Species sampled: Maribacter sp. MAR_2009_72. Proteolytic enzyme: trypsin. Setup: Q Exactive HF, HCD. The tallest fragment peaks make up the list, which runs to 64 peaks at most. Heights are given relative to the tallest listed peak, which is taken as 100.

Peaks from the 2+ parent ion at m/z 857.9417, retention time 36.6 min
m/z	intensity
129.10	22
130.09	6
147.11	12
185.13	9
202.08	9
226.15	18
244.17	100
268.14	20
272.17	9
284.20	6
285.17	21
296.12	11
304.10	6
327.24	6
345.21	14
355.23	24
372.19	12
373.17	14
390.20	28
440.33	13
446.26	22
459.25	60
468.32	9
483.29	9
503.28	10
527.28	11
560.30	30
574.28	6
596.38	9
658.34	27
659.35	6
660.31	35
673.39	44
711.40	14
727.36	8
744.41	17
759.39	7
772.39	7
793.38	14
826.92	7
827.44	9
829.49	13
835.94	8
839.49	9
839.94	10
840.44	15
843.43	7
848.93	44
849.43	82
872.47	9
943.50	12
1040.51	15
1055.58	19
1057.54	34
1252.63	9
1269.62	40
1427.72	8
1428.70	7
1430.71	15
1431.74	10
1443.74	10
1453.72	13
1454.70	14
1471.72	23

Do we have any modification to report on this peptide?
No.

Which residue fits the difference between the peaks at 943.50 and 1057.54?
A difference of 114.04 is observed; it matches asparagine (N), residue mass 114.04.

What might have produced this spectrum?
QRPYDVIANPDTTPK (very high, 99%)

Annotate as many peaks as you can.
244.17 → y2
849.43 → p-NH3++
848.93 → p-H2O++
1269.62 → b11
660.31 → b5
1057.54 → b9
658.34 → y6
1471.72 → b13
446.26 → y4
129.10 → y1-H2O
285.17 → b2
268.14 → b2-NH3
1055.58 → y10
226.15 → y2-H2O
1040.51 → b9-NH3
1430.71 → y13
345.21 → y3
1454.70 → b13-NH3
1453.72 → b13-H2O
147.11 → y1
943.50 → b8
527.28 → b4-H2O
185.13 → internal IA
872.47 → b7
727.36 → b13-H2O++
772.39 → y7
843.43 → y8
759.39 → b6
284.20 → internal VIA
130.09 → y1-NH3